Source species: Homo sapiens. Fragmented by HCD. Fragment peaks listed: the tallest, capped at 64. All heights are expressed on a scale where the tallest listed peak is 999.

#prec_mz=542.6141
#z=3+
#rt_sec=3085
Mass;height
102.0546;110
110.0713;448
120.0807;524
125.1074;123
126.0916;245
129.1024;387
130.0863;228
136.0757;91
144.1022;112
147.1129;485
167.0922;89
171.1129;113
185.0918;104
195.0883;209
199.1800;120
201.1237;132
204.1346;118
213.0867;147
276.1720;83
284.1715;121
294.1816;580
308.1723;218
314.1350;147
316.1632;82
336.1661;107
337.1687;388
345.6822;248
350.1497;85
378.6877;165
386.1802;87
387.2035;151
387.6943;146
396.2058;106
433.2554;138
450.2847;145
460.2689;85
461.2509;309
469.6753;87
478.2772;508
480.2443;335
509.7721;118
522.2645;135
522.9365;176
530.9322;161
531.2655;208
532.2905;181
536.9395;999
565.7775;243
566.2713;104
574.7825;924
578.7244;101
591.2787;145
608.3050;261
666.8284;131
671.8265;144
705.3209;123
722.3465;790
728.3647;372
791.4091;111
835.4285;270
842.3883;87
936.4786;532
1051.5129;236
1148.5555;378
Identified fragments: y1 (147.11), y2 (294.18), y4 (480.24), y5 (608.31), y6 (722.35), y7 (835.43), y8 (936.48), y9 (1051.51), y10 (1148.56), y10^2 (574.78), y12^2 (671.83), y13^2 (728.36), b1 (171.11), b4 (478.28), b6^2 (345.68), b7 (791.41), b7^2 (396.21), b9^2 (509.77), b12^2 (666.83), y1-H2O (129.10), y1-NH3 (130.09), y2-H2O (276.17), y5-NH3 (591.28), y6-NH3 (705.32), y10-H2O^2 (565.78), y10-NH3^2 (566.27), b4-H2O (460.27), b4-NH3 (461.25), b6-NH3^2 (337.17), b7-H2O^2 (387.20), b7-NH3^2 (387.69), a4 (450.28), prec-NH3^3 (536.94), int GH-CO (167.09), int PD-CO (185.09), int GH (195.09), int PD (213.09), int LGH (308.17), int PDT (314.14), immonium E (102.05), immonium H (110.07), immonium F (120.08)
Call: (+42.01)-KLGHPDTLNQGEFK (confidence 99%)
Modifications: acetylation on the N-terminus
Theoretical neutral mass: 1624.8209 Da
Intensity explained: 81%
Protein: Protein S100-A9 (S100A9, P06702)
Location: 25-38
Precursor neutral mass: 1624.820 Da
Stretches of unproven order: G3-H4, G11-E12